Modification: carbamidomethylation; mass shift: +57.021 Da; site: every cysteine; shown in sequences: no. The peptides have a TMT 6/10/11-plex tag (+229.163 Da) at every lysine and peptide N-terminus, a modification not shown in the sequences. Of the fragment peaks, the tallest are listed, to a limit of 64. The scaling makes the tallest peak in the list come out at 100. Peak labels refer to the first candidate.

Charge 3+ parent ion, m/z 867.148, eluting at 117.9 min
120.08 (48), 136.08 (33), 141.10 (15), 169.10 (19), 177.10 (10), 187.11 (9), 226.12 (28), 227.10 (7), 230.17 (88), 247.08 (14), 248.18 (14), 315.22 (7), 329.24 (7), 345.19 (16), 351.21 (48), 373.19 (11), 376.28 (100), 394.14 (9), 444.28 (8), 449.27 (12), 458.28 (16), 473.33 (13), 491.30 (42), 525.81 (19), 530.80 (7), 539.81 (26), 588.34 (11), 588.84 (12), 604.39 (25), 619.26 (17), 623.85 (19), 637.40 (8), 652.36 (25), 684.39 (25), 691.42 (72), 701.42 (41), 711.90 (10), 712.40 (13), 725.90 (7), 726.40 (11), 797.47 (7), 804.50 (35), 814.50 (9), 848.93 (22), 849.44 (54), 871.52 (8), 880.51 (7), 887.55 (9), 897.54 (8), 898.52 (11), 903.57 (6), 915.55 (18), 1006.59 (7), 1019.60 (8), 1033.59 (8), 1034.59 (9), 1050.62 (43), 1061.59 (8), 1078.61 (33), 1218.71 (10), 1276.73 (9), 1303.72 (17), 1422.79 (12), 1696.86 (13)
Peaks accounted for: 376.28 (y1), 491.30 (y2), 604.39 (y3), 691.42 (y4), 804.50 (y5), 903.57 (y6), 329.24 (b1), 701.42 (b4), 351.21 (b4 2+), 814.50 (b5), 915.55 (b6), 458.28 (b6 2+), 1078.61 (b7), 539.81 (b7 2+), 588.34 (b8 2+), 623.85 (b9 2+), 1303.72 (b10), 652.36 (b10 2+), 725.90 (b11 2+), 1696.86 (b13), 848.93 (b13 2+), 684.39 (b4-NH3), 797.47 (b5-NH3), 897.54 (b6-H2O), 898.52 (b6-NH3), 449.27 (b6-H2O 2+), 1061.59 (b7-NH3), 530.80 (b7-H2O 2+), 887.55 (a6), 1050.62 (a7), 141.10 (int. PA-CO), 169.10 (int. PA), 226.12 (int. PAG), 247.08 (int. MD), 373.19 (int. PAGF), 394.14 (int. FMD), 619.26 (int. PAGFMD), 120.08 (immonium F), 136.08 (immonium Y), 230.17 (tag ion), 588.84 (b8 2+ isotope), 726.40 (b11 2+ isotope)
Proposed peptide: VRTDITYPAGFMDVISIDK, 99%
Molecular formula: C112[13C]8H193N25[15N]2O34S
Calculated mass: 2598.4133 Da
Cleavages seen: 15 of 18
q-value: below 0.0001
Source protein: Small ribosomal subunit protein eS4 (Rps4x, P62702)
Residues: 76-94

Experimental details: The material is from Mus musculus. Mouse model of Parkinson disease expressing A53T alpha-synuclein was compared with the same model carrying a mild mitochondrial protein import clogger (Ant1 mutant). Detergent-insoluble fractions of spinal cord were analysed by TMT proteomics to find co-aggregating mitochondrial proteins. Enzyme: trypsin. Analysis was carried out on Orbitrap Fusion Lumos.